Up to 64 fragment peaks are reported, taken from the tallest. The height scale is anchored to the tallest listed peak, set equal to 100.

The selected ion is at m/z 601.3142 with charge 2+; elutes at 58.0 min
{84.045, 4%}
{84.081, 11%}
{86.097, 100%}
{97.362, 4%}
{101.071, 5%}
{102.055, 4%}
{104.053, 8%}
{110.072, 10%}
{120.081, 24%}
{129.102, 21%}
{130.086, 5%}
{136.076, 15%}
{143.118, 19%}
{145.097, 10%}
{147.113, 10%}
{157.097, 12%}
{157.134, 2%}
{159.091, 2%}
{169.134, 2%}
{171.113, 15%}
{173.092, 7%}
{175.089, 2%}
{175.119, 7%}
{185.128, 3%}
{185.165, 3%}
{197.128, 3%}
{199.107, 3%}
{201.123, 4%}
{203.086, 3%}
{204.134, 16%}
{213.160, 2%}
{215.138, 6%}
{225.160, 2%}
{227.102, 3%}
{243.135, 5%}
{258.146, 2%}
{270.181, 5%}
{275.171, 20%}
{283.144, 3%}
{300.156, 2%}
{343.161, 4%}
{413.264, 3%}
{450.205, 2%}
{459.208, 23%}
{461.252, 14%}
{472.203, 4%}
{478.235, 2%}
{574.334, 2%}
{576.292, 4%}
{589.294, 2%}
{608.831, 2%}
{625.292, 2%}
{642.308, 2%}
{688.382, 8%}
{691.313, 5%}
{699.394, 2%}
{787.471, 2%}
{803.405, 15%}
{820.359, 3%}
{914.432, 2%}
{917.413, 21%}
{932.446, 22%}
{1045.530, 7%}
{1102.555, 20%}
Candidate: VGLEDNLWAGK
Confidence: firm, 99%
Mods: none; Theoretical neutral mass: 1200.6139 Da; Cleavages seen: 10 of 10
Ions assigned: 84.045 immonium E-H2O | 84.081 immonium K-NH3 | 86.097 immonium L/I | 102.055 immonium E | 129.102 a2 | 130.086 y1-NH3 | 143.118 internal GL-CO | 147.113 y1 | 157.097 b2 | 159.091 immonium W | 171.113 internal GL | 204.134 y2 | 215.138 internal LE-CO | 243.135 internal LE | 258.146 y3-NH3 | 270.181 b3 | 275.171 y3 | 300.156 internal GLE | 343.161 internal DNL | 461.252 y4 | 472.203 internal LEDN | 574.334 y5 | 688.382 y6 | 803.405 y7 | 914.432 y8-H2O | 932.446 y8 | 1045.530 y9 | 1102.555 y10

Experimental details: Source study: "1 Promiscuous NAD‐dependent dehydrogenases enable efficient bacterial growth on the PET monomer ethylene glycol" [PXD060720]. The sample material stems from Paracoccus denitrificans SD1. Digestion enzyme: trypsin. Recorded with HCD fragmentation (instrument: Orbitrap Exploris 480).